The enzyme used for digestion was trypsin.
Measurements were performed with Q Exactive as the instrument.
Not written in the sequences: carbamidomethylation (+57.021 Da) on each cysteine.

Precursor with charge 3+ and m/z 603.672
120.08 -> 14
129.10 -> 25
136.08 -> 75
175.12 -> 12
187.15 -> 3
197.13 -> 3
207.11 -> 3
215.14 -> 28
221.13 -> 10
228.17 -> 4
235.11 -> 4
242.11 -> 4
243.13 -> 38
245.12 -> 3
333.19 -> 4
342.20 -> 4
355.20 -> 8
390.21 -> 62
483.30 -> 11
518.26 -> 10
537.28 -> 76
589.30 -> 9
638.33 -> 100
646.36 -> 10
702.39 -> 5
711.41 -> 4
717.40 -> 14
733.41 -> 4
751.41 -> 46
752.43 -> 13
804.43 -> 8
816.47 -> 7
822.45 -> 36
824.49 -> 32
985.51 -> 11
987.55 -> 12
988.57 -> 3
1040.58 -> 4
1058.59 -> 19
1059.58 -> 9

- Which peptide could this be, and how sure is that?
  LEVKPGSLYALTFGASR [firm]

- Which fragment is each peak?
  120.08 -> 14 [imm F]
129.10 -> 25 [?]
136.08 -> 75 [imm Y]
175.12 -> 12 [y1]
187.15 -> 3 [?]
197.13 -> 3 [?]
207.11 -> 3 [internal YA-28]
215.14 -> 28 [a2]
221.13 -> 10 [?]
228.17 -> 4 [internal VK]
235.11 -> 4 [internal YA]
242.11 -> 4 [internal PGS]
243.13 -> 38 [b2]
245.12 -> 3 [y2-17]
333.19 -> 4 [y3]
342.20 -> 4 [b3]
355.20 -> 8 [internal PGSL]
390.21 -> 62 [y4]
483.30 -> 11 [?]
518.26 -> 10 [internal PGSLY]
537.28 -> 76 [y5]
589.30 -> 9 [internal PGSLYA]
638.33 -> 100 [y6]
646.36 -> 10 [?]
702.39 -> 5 [?]
711.41 -> 4 [b7]
717.40 -> 14 [?]
733.41 -> 4 [y7-18]
751.41 -> 46 [y7]
752.43 -> 13 [?]
804.43 -> 8 [?]
816.47 -> 7 [?]
822.45 -> 36 [y8]
824.49 -> 32 [b8]
985.51 -> 11 [y9]
987.55 -> 12 [b9]
988.57 -> 3 [?]
1040.58 -> 4 [b10-18]
1058.59 -> 19 [b10]
1059.58 -> 9 [?]

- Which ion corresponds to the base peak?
  Assignment for m/z 638.33: y6, i.e. the last 6 residues (TFGASR), charge 1+.